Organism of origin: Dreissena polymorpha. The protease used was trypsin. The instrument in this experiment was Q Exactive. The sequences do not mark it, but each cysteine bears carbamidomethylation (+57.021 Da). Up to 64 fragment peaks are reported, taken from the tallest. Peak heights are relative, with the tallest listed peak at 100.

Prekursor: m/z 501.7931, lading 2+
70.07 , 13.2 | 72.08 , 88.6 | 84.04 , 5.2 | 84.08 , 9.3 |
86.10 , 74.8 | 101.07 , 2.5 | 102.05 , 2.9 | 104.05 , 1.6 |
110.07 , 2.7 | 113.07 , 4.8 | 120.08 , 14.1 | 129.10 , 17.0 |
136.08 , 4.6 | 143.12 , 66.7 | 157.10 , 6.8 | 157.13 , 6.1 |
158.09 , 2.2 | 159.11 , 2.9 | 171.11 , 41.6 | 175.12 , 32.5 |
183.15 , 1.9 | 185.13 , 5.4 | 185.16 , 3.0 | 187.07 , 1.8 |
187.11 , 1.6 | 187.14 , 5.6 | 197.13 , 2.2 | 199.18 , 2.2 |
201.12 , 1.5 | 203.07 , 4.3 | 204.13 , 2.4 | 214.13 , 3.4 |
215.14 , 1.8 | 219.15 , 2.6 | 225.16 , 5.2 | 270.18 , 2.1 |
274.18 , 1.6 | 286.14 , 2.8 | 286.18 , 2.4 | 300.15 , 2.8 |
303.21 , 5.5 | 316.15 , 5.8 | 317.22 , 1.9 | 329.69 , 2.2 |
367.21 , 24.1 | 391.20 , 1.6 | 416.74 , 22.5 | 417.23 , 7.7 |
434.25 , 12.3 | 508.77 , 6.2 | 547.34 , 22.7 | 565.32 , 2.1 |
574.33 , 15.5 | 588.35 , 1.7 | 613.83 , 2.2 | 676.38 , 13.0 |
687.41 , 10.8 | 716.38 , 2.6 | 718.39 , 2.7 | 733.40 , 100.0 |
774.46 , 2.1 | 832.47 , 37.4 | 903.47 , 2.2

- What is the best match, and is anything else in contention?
  GLVGEIMKR (confidence 0.99)

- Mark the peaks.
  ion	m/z
immonium V	72.08
immonium E-H2O	84.04
immonium K-NH3	84.08
immonium L/I	86.10
immonium E	102.05
immonium M	104.05
VG-CO internal	129.10
a2	143.12
VG internal	157.10
y1-NH3	158.09
b2	171.11
y1	175.12
GE internal	187.07
b3	270.18
y4 2+	274.18
VGE internal	286.14
GEI internal	300.15
y2	303.21
y5-H2O 2+	329.69
y6 2+	367.21
y7 2+	416.74
y3	434.25
y4	547.34
y5	676.38
y6-NH3	716.38
y6	733.40
y7	832.47

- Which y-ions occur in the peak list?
  y1, y2, y3, y4, y5, y6 and y7.

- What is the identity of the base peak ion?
  At m/z 733.40: y6, corresponding to the last 6 residues (GEIMKR), charge 1+.